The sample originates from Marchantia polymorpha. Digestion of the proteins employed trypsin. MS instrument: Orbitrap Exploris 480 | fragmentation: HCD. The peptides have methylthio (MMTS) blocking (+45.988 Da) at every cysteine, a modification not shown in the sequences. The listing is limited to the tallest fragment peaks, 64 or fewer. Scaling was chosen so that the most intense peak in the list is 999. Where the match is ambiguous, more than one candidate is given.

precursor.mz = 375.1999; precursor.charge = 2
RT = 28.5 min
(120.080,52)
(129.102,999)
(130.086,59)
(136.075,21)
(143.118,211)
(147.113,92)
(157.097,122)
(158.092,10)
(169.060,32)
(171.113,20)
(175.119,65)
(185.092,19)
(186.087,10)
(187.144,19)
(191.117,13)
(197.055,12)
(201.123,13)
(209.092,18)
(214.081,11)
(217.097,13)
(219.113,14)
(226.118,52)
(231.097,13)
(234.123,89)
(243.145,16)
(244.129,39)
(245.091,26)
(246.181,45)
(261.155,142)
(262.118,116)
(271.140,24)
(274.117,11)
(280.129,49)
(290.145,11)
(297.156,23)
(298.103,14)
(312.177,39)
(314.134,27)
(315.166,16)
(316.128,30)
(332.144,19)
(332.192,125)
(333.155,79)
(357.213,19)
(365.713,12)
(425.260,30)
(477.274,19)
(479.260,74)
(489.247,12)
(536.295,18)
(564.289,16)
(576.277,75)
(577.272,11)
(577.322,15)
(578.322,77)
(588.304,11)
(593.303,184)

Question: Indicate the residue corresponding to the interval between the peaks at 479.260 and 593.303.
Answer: Gap: 114.043 | Match: asparagine (N) | Residue mass: 114.043

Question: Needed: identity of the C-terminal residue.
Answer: Lysine, K.

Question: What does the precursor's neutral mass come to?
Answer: Result 748.385 Da; calc: (m/z − 1.00728) × 2.

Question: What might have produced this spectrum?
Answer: GVNFANK (fairly confident)

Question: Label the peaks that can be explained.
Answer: 147.113: y1 +K, 261.155: y2 +N, 332.192: y3 +A, 479.260: y4 +F, 593.303: y5 +N, 297.156: y5++, 157.097: b2 +GV, 271.140: b3 +N, 489.247: b5 +FA, 130.086: y1-NH3, 244.129: y2-NH3, 315.166: y3-NH3, 576.277: y5-NH3, 129.102: a2, 243.145: a3, 158.092: internal-AN-CO, 186.087: internal-AN, 191.117: internal-FA-CO, 219.113: internal-FA, 234.123: internal-NF-CO, 262.118: internal-NF, 333.155: internal-NFA, 120.080: immonium F

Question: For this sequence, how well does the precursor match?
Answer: The calculated m/z is 375.2007, so the error is -2.1 ppm.

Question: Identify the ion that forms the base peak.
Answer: The peak at m/z 129.102 is assigned to a2, which represents the first 2 residues (GV), charge 1+, minus CO.

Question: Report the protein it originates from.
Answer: malate dehydrogenase (AXG93_3756s1060, A0A176VFG8), residues 446 to 452; the same sequence is also encoded elsewhere (other genes: 1).

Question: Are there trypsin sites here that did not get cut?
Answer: The peptide contains none.